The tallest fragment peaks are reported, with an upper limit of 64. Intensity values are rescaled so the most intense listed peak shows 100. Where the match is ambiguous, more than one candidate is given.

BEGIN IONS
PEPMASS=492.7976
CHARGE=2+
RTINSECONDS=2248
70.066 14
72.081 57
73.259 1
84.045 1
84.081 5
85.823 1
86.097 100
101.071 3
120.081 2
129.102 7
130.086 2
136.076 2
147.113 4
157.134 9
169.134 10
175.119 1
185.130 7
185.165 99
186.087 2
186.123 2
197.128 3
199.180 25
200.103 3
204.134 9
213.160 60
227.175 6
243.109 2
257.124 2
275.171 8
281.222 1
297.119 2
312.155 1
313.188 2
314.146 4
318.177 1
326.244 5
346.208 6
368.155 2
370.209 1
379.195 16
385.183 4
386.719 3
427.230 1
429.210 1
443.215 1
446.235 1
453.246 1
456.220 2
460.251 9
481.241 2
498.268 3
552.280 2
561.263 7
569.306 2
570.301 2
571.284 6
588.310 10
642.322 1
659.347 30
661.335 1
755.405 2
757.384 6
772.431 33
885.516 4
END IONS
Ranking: {"VLLAQNAAGK": "probable"}
Mass error: +4.3 ppm
Backbone bonds with an ion: 9 of 9
From protein: ThiJ/PfpI family protein (thiJ, D8DTD7)
Position in protein: 89-98
Species: Segatella baroniae
Observed mass: 983.581 Da
Residues the ladder does not order: none
Identified fragments: 72.08 (Imm-V); 84.05 (Imm-Q-17); 84.08 (Imm-K-17); 86.10 (Imm-L/I); 101.07 (Imm-Q); 129.10 (y(1)-18); 130.09 (y(1)-17); 147.11 (y(1)); 157.13 (int(LA-28)); 185.13 (int(LA)); 185.17 (a(2)); 186.09 (int(NA)); 186.12 (y(2)-18); 200.10 (int(AQ)); 204.13 (y(2)); 213.16 (b(2)); 243.11 (int(QN)); 257.12 (int(NAA)); 275.17 (y(3)); 313.19 (int(LAQ)); 314.15 (int(AQN)); 326.24 (b(3)); 346.21 (y(4)); 385.18 (int(AQNA)); 386.72 (y(8)^2); 427.23 (int(LAQN)); 460.25 (y(5)); 571.28 (y(6)-17); 588.31 (y(6)); 642.32 (y(7)-17); 659.35 (y(7)); 755.41 (y(8)-17); 772.43 (y(8)); 885.52 (y(9))
Probable co-eluting peptide: LIPVDQNGK/2 at m/z 492.28, with 227.18 (b(2)); 318.18 (y(3)); 446.24 (y(4)); 561.26 (y(5)); 757.38 (y(7))

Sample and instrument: The sample derives from Segatella baroniae B14. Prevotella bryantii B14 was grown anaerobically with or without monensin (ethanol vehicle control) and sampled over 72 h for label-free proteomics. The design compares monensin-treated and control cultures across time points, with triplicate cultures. The sample: strain: B14; material: cells; medium: M2-B. Protein digestion was performed with trypsin. Mass spectrometer Q Exactive HF, fragmentation HCD.